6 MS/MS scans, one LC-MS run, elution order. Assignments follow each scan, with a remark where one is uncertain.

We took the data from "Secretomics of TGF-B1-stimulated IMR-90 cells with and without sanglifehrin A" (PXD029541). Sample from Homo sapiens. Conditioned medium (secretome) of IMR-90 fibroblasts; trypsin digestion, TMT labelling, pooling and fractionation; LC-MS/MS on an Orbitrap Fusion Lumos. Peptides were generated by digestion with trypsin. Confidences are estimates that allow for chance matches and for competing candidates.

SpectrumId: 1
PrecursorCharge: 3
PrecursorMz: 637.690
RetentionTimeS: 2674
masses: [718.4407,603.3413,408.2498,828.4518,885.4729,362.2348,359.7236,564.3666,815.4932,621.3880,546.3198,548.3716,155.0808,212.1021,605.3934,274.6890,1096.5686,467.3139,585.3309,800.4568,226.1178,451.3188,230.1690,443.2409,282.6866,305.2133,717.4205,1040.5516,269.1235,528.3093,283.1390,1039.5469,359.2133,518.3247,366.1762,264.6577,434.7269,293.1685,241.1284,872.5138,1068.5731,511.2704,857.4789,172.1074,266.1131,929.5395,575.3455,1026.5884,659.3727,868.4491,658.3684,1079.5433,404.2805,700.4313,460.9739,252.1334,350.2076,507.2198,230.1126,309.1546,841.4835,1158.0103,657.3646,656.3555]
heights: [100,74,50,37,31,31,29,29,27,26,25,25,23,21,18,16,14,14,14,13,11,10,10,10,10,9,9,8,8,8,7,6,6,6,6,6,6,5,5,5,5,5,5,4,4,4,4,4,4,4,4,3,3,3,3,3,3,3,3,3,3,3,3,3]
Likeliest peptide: (tmtpro)-GPSGPQGPGGPP(ox)GPK(tmtpro), probability 70%
Peak labels: internal-GP = 155.08 | internal-GPG = 212.10 | internal-PQ = 226.12 | internal-GPGG = 269.12 | y2^2+ = 274.69 | internal-GPQ = 283.14 | tag ion = 305.21 | internal-PGGP = 309.15 | y4^2+ = 359.72 | b1 = 362.23 | y5^2+ = 408.25 | y1 = 451.32 | a3 = 518.32 | b3-H2O = 528.31 | b3 = 546.32 | y2 = 548.37 | a4 = 575.35 | b4-H2O = 585.33 | b4 = 603.34 | y3 = 605.39 | y4-H2O = 700.43 | y4 = 718.44 | a6 = 800.46 | y5 = 815.49 | b6 = 828.45 | a7 = 857.48 | b7-NH3 = 868.45 | y6 = 872.51 | b7 = 885.47 | y7 = 929.54 | y8 = 1026.59 | b9 = 1039.55 | a10 = 1068.57 | b10-NH3 = 1079.54 | b10 = 1096.57

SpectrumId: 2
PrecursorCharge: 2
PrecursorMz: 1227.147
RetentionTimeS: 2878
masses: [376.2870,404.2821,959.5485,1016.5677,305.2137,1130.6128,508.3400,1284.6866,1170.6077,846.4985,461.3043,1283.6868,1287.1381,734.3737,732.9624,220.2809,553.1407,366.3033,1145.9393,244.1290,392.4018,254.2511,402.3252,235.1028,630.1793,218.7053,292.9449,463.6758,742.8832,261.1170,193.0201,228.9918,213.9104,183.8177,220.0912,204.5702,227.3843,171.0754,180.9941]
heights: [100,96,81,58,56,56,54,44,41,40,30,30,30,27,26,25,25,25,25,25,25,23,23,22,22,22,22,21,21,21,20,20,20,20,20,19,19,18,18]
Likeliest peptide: (tmtpro)-VGP(ox)P(ox)GPSGNAGPP(ox)GP(ox)P(ox)GPAGK(tmtpro), probability 15%; alternatively (tmtpro)-VGPP(ox)GP(ox)SGNAGPP(ox)GP(ox)P(ox)GPAGK(tmtpro), probability 15%
Peak labels for the leading candidate: internal-GP(ox) = 171.08 | tag ion = 305.21 | a1 = 376.29 | b1 = 404.28 | b2 = 461.30 | y2 = 508.34 | y6 = 846.50 | y7 = 959.55 | y8 = 1016.57 | b10 = 1170.61 | y11 = 1283.69 | y11 iso1 = 1284.69

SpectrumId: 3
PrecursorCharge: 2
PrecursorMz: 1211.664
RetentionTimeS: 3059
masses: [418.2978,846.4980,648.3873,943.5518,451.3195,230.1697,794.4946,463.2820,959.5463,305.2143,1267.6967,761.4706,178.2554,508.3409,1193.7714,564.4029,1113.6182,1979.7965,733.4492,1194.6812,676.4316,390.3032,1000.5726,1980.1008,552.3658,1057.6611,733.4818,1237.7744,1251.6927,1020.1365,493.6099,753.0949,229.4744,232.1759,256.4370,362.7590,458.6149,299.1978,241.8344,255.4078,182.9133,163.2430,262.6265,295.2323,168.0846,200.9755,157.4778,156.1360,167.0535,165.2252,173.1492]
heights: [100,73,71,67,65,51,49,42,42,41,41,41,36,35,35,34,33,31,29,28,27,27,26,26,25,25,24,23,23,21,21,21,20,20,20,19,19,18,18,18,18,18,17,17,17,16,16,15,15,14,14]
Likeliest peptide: (tmtpro)-TGPP(ox)GPSGISGPPGPP(ox)GPAGK(tmtpro), probability 35%; alternatively (tmtpro)-TGPPGPSGISGPP(ox)GPP(ox)GPAGK(tmtpro), probability 30%
Peak labels for the leading candidate: tag ion = 305.21 | y1 = 451.32 | b2 = 463.28 | y2 = 508.34 | y4 = 676.43 | y5 = 733.45 | y6 = 846.50 | y7 = 943.55 | y8 = 1000.57 | y10 = 1194.68 | y11 = 1251.69

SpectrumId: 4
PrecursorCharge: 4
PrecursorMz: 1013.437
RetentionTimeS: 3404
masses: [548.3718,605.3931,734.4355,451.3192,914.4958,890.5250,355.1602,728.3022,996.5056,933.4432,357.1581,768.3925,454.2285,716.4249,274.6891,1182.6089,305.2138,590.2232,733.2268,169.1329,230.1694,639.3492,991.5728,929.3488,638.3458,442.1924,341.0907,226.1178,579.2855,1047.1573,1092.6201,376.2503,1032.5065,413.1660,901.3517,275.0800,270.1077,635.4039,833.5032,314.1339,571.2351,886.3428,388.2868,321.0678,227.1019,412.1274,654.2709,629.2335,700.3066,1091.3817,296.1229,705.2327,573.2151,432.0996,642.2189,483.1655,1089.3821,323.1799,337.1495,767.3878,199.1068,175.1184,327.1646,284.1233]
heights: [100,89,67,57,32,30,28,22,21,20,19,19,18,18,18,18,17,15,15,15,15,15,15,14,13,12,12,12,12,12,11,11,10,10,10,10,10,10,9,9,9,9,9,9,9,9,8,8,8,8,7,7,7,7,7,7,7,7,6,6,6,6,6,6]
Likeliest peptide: NC(cam)PGAEVPEGEC(cam)C(cam)PVC(cam)PDGSESPTDQETTGVEGPK(tmtpro), probability 90%
Peak labels: internal-PT = 199.11 | internal-PGA = 226.12 | internal-PE = 227.10 | internal-PDG = 270.11 | y2^2+ = 274.69 | b2 = 275.08 | internal-PEG = 284.12 | internal-ESP-H2O = 296.12 | tag ion = 305.21 | internal-ESP = 314.13 | internal-C(cam)C(cam) = 321.07 | internal-PGAE = 355.16 | internal-C(cam)PV = 357.16 | b4-NH3 = 412.13 | internal-PEGE = 413.17 | internal-PTDQ = 442.19 | y1 = 451.32 | internal-PGAEV = 454.23 | b5-NH3 = 483.17 | y2 = 548.37 | internal-PTDQE = 571.24 | internal-PDGSES = 573.22 | y3 = 605.39 | b6 = 629.23 | a7 = 700.31 | y4-H2O = 716.42 | b7 = 728.30 | internal-PEGEC(cam)C(cam) = 733.23 | y4 = 734.44 | y5 = 833.50 | y6 = 890.53 | y7 = 991.57 | y8 = 1092.62

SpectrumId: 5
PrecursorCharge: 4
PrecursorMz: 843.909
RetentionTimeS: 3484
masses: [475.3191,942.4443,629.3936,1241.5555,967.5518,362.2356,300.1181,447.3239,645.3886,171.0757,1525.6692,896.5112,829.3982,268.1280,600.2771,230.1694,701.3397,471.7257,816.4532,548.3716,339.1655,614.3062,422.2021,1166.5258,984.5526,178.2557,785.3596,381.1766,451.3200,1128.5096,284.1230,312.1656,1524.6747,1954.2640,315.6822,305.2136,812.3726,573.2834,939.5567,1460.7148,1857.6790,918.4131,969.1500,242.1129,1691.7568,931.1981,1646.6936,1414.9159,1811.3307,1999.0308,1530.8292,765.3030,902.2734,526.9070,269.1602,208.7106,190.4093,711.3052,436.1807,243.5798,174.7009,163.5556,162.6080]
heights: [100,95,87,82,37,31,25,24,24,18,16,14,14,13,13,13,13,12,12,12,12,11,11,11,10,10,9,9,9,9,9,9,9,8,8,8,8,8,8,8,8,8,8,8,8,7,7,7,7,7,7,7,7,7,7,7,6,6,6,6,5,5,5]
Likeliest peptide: (tmtpro)-GLPGPP(ox)GAP(ox)GPQGFQGPPGEP(ox)GEP(ox)GASGPMGPR, probability 25%; alternatively (tmtpro)-GLP(ox)GPPGAP(ox)GPQGFQGPPGEP(ox)GEP(ox)GASGPMGPR, probability 10%
Peak labels for the leading candidate: internal-P(ox)G = 171.08 | internal-P(ox)GA = 242.11 | internal-GPP(ox) = 268.13 | internal-PGE = 284.12 | internal-GEP(ox) = 300.12 | tag ion = 305.21 | y3-NH3 = 312.17 | internal-PP(ox)GA = 339.17 | b1 = 362.24 | internal-PPGE = 381.18 | internal-PGPP(ox)G = 422.20 | a2 = 447.32 | y10^2+ = 471.73 | b2 = 475.32 | internal-P(ox)GPQGF = 600.28 | y6 = 614.31 | b4 = 629.39 | y7 = 701.34 | y9-NH3 = 812.37 | y9 = 829.40 | b7 = 896.51 | a8 = 939.56 | y10 = 942.44 | b8 = 967.55 | y12 = 1128.51 | y13 = 1241.56 | y16 = 1524.67

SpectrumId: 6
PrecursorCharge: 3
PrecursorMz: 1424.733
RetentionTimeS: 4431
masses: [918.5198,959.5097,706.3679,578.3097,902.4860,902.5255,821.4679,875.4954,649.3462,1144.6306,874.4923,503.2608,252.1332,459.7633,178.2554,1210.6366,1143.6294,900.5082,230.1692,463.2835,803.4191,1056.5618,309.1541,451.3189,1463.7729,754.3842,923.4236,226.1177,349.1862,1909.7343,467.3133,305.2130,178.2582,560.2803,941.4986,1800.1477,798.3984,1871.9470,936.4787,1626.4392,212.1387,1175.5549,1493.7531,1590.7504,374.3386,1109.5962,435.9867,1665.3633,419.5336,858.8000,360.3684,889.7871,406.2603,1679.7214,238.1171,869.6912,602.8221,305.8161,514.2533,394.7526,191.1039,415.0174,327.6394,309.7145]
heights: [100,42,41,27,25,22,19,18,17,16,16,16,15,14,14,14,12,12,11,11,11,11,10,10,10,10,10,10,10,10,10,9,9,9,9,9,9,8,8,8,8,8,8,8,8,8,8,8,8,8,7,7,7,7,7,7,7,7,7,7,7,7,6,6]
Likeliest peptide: (tmtpro)-TGDAGPVGPPGPPGPPGPPGPPSAGFDFSFLPQPP(ox)QEK(tmtpro), probability 35%
Peak labels: internal-PQ = 226.12 | internal-GPP = 252.13 | tag ion = 305.21 | internal-GPPG = 309.15 | internal-PPGP = 349.19 | b1 = 406.26 | y1 = 451.32 | y5^2+ = 459.76 | b2 = 463.28 | internal-PPGPPG = 503.26 | b3 = 578.31 | b4 = 649.35 | b5 = 706.37 | b6 = 803.42 | y4 = 821.47 | a7 = 874.49 | a7 iso1 = 875.50 | y5-H2O = 900.51 | b7 = 902.49 | y5 = 918.52 | b8-H2O = 941.50 | b8 = 959.51 | b9 = 1056.56 | y7 = 1143.63 | y7 iso1 = 1144.63 | b11 = 1210.64